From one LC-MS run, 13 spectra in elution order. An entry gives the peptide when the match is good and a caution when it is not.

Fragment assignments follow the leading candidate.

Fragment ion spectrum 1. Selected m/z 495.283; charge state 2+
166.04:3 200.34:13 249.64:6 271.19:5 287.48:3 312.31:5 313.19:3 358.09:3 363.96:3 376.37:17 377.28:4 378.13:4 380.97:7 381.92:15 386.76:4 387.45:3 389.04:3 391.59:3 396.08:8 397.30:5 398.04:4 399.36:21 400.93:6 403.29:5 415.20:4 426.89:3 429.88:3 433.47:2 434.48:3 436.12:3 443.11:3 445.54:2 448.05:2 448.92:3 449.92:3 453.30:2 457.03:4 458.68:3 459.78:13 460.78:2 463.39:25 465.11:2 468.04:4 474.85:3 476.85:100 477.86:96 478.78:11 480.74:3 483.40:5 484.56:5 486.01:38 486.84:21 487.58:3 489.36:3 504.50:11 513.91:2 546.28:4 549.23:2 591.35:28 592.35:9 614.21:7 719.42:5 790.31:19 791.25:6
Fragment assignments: 376.37 y1 +K[TMT6plex] | 504.50 y2 +Q | 591.35 y3 +S | 719.42 y4 +Q | 790.31 y5 +A | 459.78 y6^2 +Q | 200.34 b2 +AQ | 271.19 b3 +A | 399.36 b4 +Q | 614.21 b6 +SQ | 377.28 y1 isotope | 592.35 y3 isotope | 791.25 y5 isotope
ID: AQAQSQK[TMT6plex]
Posterior probability: 99%
Competing matches: none
Intensity explained: 25% | Order not fixed by the main ion series: none

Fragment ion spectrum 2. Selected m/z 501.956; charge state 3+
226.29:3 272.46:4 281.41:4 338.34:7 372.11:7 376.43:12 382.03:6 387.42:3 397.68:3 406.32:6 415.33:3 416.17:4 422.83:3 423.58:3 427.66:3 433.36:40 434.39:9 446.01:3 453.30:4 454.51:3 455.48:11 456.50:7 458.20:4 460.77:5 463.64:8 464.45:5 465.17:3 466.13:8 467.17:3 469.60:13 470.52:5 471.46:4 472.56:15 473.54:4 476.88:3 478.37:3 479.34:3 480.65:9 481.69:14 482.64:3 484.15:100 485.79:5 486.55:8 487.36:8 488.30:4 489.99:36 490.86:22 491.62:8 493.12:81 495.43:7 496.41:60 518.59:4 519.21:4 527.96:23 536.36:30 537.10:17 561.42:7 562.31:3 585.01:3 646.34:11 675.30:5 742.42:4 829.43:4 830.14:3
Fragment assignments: 376.43 y1 +K[TMT6plex] | 433.36 y2 +G | 561.42 y3 +Q | 455.48 b2 +K[TMT6plex]P | 742.42 b5 +EGT | 829.43 b6 +S | 472.56 b7^2 +N | 536.36 b8^2 +Q | 496.41 prec-18^3 | 434.39 y2 isotope | 562.31 y3 isotope
ID: K[TMT6plex]PEGTSNQGK[TMT6plex]
Posterior probability: 75%
Competing matches: none

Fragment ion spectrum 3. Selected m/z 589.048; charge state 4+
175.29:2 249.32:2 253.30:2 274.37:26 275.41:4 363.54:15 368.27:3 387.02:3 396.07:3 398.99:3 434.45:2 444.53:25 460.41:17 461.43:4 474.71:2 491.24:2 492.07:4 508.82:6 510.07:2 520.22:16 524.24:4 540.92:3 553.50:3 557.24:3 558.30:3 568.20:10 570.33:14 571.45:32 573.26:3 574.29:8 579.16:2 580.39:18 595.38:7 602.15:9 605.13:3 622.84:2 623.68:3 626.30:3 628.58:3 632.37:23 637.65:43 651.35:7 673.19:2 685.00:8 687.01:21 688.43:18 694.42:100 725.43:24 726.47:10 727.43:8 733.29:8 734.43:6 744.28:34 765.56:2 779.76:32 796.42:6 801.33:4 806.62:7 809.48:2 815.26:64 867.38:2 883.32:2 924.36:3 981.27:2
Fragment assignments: 175.29 y1 +R | 274.37 y2 +V | 460.41 y4 +GE | 725.43 y6 +HQ | 363.54 y6^2 | 796.42 y7 +A | 540.92 y10^2 +VNA | 605.13 y12^2 +GA | 444.53 b5^2 | 602.15 b8^2 +EEG | 637.65 b9^2 +A | 687.01 b10^2 +V | 744.28 b11^2 +N | 779.76 b12^2 +A | 520.22 b12^3 | 815.26 b13^2 +A | 632.37 b15^3 +HQ | 694.42 b17^3 +GE | 570.33 y5-18 | 461.43 y4 isotope | 726.47 y6 isotope
ID: [TMT6plex]-KREEDEEGAVNAAHQGEVR
Posterior probability: 80%
Competing matches: K[TMT6plex]REEDEEGAVNAAHQGEVR, probability 20%

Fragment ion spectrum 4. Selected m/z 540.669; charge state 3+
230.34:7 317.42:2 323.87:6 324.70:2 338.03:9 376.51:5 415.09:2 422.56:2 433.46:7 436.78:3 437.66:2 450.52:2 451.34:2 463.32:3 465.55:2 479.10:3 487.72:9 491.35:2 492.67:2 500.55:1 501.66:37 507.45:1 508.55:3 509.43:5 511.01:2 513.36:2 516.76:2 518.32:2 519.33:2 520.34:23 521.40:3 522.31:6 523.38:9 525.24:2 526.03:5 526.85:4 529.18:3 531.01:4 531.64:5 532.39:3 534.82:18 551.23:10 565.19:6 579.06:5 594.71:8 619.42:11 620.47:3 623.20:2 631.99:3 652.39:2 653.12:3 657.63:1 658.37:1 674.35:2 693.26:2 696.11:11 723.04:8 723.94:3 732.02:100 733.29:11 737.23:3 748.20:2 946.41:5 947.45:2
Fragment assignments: 433.46 y2 +GK[TMT6plex] | 520.34 y3 +S | 619.42 y4 +V | 946.41 y7 +PTE | 652.39 y8^2 +K[TMT6plex] | 674.35 b2 +[TMT6plex]-SK[TMT6plex] | 338.03 b2^2 | 436.78 b4^2 +PT | 501.66 b5^2 +E | 551.23 b6^2 +V | 534.82 prec-18^3 | 521.40 y3 isotope | 620.47 y4 isotope | 947.45 y7 isotope
ID: [TMT6plex]-SK[TMT6plex]PTEVSGK[TMT6plex]
Posterior probability: 99%
Competing matches: none
Intensity explained: 32% | Specificity: one end was not made by the enzyme | Order not fixed by the main ion series: P3-T4, G8-K9

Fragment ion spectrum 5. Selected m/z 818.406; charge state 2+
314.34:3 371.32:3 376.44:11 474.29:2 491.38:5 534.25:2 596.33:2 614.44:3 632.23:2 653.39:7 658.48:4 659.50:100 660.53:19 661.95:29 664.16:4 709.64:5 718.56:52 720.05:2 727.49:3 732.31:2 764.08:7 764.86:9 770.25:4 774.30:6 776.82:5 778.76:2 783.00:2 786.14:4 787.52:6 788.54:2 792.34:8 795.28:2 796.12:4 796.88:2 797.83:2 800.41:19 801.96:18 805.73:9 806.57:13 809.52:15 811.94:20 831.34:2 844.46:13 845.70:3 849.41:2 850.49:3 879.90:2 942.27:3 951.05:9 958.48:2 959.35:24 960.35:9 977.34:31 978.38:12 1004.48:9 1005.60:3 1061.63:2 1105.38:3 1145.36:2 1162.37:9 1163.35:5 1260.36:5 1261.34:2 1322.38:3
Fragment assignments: 376.44 y1 +K[TMT6plex] | 491.38 y2 +D | 659.50 y4 +PA | 787.52 y5 +Q | 844.46 y6 +G | 1004.48 y7 +C[Carbamidomethyl] | 1162.37 y9 +GT | 661.95 y10^2 +C[Carbamidomethyl] | 718.56 y11^2 +L | 314.34 b3 +TVL | 632.23 b6 +C[Carbamidomethyl]GT | 792.34 b7 +C[Carbamidomethyl] | 849.41 b8 +G | 977.34 b9 +Q | 1260.36 b12 +PAD | 774.30 b7-18 | 831.34 b8-18 | 959.35 b9-18 | 809.52 prec-18^2 | 660.53 y4 isotope | 788.54 y5 isotope | 978.38 b9 isotope | 1005.60 y7 isotope | 1163.35 y9 isotope | 1261.34 b12 isotope
ID: TVLC[Carbamidomethyl]GTC[Carbamidomethyl]GQPADK[TMT6plex]
Posterior probability: 99%
Competing matches: none
Intensity explained: 65% | Order not fixed by the main ion series: T1-V2, G5-T6, P10-A11

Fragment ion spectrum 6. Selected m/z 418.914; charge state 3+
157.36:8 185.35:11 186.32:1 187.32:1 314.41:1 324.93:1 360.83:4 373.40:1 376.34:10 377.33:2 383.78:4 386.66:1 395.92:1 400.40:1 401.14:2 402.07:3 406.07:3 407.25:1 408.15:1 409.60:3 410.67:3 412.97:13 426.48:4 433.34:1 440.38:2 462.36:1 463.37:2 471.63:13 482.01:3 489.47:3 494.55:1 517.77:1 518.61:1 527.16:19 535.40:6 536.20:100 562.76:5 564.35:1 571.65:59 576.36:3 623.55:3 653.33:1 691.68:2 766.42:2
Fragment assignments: 376.34 y1 +K[TMT6plex] | 489.47 y2 +L | 471.63 y6^2 | 536.20 y7^2 +E | 571.65 y8^2 +A | 185.35 b2 +LA | 383.78 b7^2 | 440.38 b8^2 +L | 527.16 y7-18^2 | 157.36 a2 | 412.97 prec-18^3 | 377.33 y1 isotope
ID: LAELHSDLK[TMT6plex]
Posterior probability: 98%
Competing matches: none
Intensity explained: 78% | Order not fixed by the main ion series: L4-D7

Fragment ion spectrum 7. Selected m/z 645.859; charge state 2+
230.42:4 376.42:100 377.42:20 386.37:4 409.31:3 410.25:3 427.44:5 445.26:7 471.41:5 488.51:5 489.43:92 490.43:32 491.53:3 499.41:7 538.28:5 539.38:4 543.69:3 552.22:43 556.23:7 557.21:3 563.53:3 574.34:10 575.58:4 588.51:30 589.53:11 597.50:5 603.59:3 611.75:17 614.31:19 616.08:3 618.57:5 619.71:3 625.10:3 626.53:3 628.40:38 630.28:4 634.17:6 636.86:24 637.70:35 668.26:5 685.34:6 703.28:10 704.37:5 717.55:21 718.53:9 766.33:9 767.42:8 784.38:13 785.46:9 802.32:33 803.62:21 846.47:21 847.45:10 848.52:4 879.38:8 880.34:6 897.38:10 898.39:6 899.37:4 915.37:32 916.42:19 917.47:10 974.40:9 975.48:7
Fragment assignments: 376.42 y1 +K[TMT6plex] | 489.43 y2 +L | 588.51 y3 +V | 717.55 y4 +E | 846.47 y5 +E | 974.40 y7 +GA | 552.22 y8^2 +Q | 445.26 b5 | 574.34 b6 +E | 703.28 b7 +E | 802.32 b8 +V | 915.37 b9 +L | 471.41 y2-18 | 556.23 b6-18 | 685.34 b7-18 | 784.38 b8-18 | 897.38 b9-18 | 636.86 prec-18^2 | 637.70 prec-17^2 | 377.42 y1 isotope | 490.43 y2 isotope | 589.53 y3 isotope | 704.37 b7 isotope | 718.53 y4 isotope | 847.45 y5 isotope | 916.42 b9 isotope
ID: STQGAEEVLK[TMT6plex]
Posterior probability: 99%
Competing matches: none
Intensity explained: 70% | Order not fixed by the main ion series: S1-T2, G4-A5

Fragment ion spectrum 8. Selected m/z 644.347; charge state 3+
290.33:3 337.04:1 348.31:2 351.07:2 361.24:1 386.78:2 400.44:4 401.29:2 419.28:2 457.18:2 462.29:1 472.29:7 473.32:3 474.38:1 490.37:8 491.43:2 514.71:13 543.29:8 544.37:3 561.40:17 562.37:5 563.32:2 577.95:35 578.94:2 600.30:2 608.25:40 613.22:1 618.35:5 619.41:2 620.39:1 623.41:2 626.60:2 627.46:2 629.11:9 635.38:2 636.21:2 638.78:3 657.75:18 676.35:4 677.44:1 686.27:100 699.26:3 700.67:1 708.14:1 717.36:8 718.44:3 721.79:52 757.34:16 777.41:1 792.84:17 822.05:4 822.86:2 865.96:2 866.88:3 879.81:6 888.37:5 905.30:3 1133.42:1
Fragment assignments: 608.25 y9^2 | 657.75 y10^2 +V | 686.27 y11^2 +G | 721.79 y12^2 +A | 757.34 y13^2 +A | 792.84 y14^2 +A | 577.95 y15^3 +M[Oxidation] | 419.28 b4 | 490.37 b5 +A | 561.40 b6 +A | 618.35 b7 +G | 717.36 b8 +V | 472.29 b5-18 | 543.29 b6-18 | 473.32 b5-18 isotope | 491.43 b5 isotope | 544.37 b6-18 isotope | 619.41 b7 isotope | 718.44 b8 isotope
ID: SIM[Oxidation]AAAGVPVVEGYHGK[TMT6plex]
Posterior probability: 90%
Competing matches: none
Intensity explained: 76% | Order not fixed by the main ion series: S1-I2, P9-K17

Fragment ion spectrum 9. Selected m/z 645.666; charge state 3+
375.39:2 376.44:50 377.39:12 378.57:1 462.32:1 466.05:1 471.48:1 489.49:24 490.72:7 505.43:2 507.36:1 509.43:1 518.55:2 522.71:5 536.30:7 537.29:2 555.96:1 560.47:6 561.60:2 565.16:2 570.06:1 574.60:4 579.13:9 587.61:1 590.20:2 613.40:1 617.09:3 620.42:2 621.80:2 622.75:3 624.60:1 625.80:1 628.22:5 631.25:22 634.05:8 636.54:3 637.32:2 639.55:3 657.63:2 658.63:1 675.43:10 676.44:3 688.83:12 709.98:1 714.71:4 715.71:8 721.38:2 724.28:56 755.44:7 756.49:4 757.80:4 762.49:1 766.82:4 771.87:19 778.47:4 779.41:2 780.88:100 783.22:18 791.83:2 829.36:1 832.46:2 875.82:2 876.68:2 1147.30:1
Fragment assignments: 376.44 y1 +K[TMT6plex] | 489.49 y2 +L | 560.47 y3 +A | 675.43 y4 +D | 590.20 y8^2 | 574.60 b9^2 | 631.25 b10^2 +I | 724.28 b12^2 +DA | 377.39 y1 isotope | 561.60 y3 isotope | 676.44 y4 isotope
ID: HQIQSYTC[Carbamidomethyl]EIDALK[TMT6plex]
Posterior probability: 99%
Competing matches: none
Intensity explained: 40% | Order not fixed by the main ion series: H1-Y6, T7-E9

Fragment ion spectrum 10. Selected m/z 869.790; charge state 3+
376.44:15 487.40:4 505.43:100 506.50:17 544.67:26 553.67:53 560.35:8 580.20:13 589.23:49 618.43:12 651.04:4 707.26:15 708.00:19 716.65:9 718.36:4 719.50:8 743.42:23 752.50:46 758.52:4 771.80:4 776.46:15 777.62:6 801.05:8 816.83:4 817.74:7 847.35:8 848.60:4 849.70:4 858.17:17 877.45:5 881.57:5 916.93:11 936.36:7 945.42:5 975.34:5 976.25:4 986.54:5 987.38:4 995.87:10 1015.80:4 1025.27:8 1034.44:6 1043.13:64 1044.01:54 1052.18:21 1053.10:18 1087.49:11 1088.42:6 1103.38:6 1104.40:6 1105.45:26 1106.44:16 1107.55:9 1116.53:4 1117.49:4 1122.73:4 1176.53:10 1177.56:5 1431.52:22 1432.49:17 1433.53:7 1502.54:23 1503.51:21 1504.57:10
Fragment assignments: 376.44 y1 +K[TMT6plex] | 505.43 y2 +E | 618.43 y3 +I | 719.50 y4 +T | 776.46 y5 +G | 877.45 y6 +T | 1105.45 y8 +PM | 553.67 y8^2 | 1176.53 y9 +A | 589.23 y9^2 | 816.83 y14^2 | 1122.73 y21^2 | 560.35 b5 | 718.36 b7 +SA | 847.35 b8 +E | 975.34 b10 +GA | 1103.38 b11 +Q | 1431.52 b15 | 716.65 b15^2 | 1502.54 b16 +A | 916.93 b19^2 +PMT | 995.87 b21^2 +GT | 1052.18 b22^2 +I | 1116.53 b23^2 +E | 487.40 y2-18 | 758.52 y5-18 | 1087.49 y8-18 | 651.04 b14-18^2 | 707.26 b15-18^2 | 986.54 b21-18^2 | 1043.13 b22-18^2 | 506.50 y2 isotope | 777.62 y5 isotope | 1088.42 y8-18 isotope | 1106.44 y8 isotope | 1177.56 y9 isotope | 1432.49 b15 isotope | 1503.51 b16 isotope
ID: YLSPVSAEGAQGGTIAPMTGTIEK[TMT6plex]
Posterior probability: 99%
Competing matches: none
Intensity explained: 66% | Order not fixed by the main ion series: Y1-S3, P4-V5, S6-A7, G9-A10, G12-I15, P17-M18

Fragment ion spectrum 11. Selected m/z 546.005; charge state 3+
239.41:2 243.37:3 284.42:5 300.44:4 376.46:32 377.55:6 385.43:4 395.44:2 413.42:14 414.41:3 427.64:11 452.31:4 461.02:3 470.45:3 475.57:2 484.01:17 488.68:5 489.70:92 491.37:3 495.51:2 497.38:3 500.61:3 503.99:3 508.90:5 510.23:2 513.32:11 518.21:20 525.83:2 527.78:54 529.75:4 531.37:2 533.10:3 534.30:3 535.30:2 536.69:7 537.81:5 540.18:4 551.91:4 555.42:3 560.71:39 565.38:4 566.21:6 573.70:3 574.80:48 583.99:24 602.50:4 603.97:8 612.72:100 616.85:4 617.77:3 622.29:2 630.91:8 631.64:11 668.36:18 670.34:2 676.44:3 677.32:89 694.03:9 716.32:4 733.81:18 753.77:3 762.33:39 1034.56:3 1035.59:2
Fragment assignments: 376.46 y1 +K[TMT6plex] | 602.50 y3 +IL | 427.64 y5^2 +HN | 484.01 y6^2 +L | 527.78 y7^2 +S | 583.99 y8^2 +L | 612.72 y9^2 +G | 677.32 y10^2 +E | 733.81 y11^2 +I | 762.33 y12^2 +G | 284.42 b3 +LGI | 413.42 b4 +E | 470.45 b5 +G | 461.02 b9^2 | 518.21 b10^2 +N | 574.80 b11^2 +I | 630.91 b12^2 +L | 668.36 y10-18^2 | 489.70 y2 or y11^3 | 377.55 y1 isotope | 414.41 b4 isotope
ID: LGIEGLSLHNILK[TMT6plex]
Posterior probability: 99%
Competing matches: none
Intensity explained: 75% | Order not fixed by the main ion series: none

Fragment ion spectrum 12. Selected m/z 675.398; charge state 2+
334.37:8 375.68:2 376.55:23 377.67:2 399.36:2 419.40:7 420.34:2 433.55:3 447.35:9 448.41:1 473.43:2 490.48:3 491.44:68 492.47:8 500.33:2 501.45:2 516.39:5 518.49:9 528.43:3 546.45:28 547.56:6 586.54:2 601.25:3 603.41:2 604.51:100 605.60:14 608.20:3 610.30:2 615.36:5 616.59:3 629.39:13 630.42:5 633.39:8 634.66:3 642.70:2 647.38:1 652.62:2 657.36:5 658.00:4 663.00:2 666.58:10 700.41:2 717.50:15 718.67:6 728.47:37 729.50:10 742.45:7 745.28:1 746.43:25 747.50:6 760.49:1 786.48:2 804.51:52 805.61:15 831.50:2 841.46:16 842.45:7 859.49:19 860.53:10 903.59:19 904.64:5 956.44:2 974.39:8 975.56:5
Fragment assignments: 376.55 y1 +K[TMT6plex] | 491.44 y2 +D | 604.51 y3 +L | 717.50 y4 +I | 804.51 y5 +S | 903.59 y6 +V | 334.37 b3 +FAD | 447.35 b4 +I | 546.45 b5 +V | 633.39 b6 +S | 746.43 b7 +I | 859.49 b8 +L | 974.39 b9 +D | 528.43 b5-18 | 615.36 b6-18 | 728.47 b7-18 | 841.46 b8-18 | 419.40 a4 | 666.58 prec-18^2 | 377.67 y1 isotope | 448.41 b4 isotope | 492.47 y2 isotope | 547.56 b5 isotope | 605.60 y3 isotope | 718.67 y4 isotope | 729.50 b7-18 isotope | 747.50 b7 isotope | 805.61 y5 isotope | 842.45 b8-18 isotope | 860.53 b8 isotope | 904.64 y6 isotope | 975.56 b9 isotope
ID: FADIVSILDK[TMT6plex]
Posterior probability: 99%
Competing matches: none
Intensity explained: 85% | Order not fixed by the main ion series: F1-D3

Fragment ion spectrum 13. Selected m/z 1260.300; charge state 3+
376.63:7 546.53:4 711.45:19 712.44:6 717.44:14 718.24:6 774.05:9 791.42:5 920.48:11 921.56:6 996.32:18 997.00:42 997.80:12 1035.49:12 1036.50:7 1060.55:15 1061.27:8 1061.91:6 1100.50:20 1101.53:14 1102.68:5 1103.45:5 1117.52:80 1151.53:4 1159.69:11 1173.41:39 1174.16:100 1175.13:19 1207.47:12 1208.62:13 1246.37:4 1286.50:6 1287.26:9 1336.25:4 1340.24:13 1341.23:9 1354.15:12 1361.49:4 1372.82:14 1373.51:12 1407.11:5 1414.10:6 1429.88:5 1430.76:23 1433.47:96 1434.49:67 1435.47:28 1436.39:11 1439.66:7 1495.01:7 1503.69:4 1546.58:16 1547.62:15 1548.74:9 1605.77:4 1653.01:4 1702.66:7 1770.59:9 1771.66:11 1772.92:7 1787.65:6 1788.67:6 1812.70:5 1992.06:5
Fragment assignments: 791.42 y6 | 920.48 y7 +E | 1035.49 y8 +D | 1207.47 y10 +GD | 1433.47 y12 +PE | 717.44 y12^2 | 1787.65 y15 +QLL | 1340.24 y23^2 | 1414.10 y24^2 +F | 711.45 b4 | 1100.50 b7 +ELF | 1992.06 b15 | 996.32 b15^2 | 1060.55 b16^2 +Q | 1173.41 b18^2 +LL | 1286.50 b20^2 +PE | 1372.82 b22^2 +GD | 1653.01 b28^2 | 1702.66 b29^2 +V | 1605.77 a12 | 774.05 b11^2 or y13^2 | 1117.52 y19^2 or b17^2 | 1546.58 y13 or b11 | 712.44 b4 isotope | 921.56 y7 isotope | 1036.50 y8 isotope | 1101.53 b7 isotope | 1434.49 y12 isotope | 1788.67 y15 isotope
ID: [TMT6plex]-LRPDELFPYGESWGDQLLPEGDDESSAAVK[TMT6plex]
Posterior probability: 99%
Competing matches: none
Intensity explained: 55% | Specificity: one end was not made by the enzyme | Order not fixed by the main ion series: L1-D4, E5-L6, P8-D15, P19-E20, G21-D22, S25-A28

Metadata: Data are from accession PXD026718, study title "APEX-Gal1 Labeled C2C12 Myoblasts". Source organism: Mus musculus. The study looks for cell-surface interaction partners of the glycan binding protein galectin-1 in mouse myoblasts, since these interactions influence myogenic differentiation. A proximity labeling (APEX) galectin-1 construct biotinylated nearby proteins, which were enriched on streptavidin and quantified by TMT-multiplexed LC-MS/MS. The sample: strain: C2C12; material: myoblast cells; treatment: APEX-galectin-1 proximity labeling; extract: streptavidin enrichment of biotinylated proteins. The proteins were cleaved with trypsin. Tandem mass spectra were obtained on Orbitrap Fusion by means of CID fragmentation. Fragment m/z values are accurate only to about 0.5.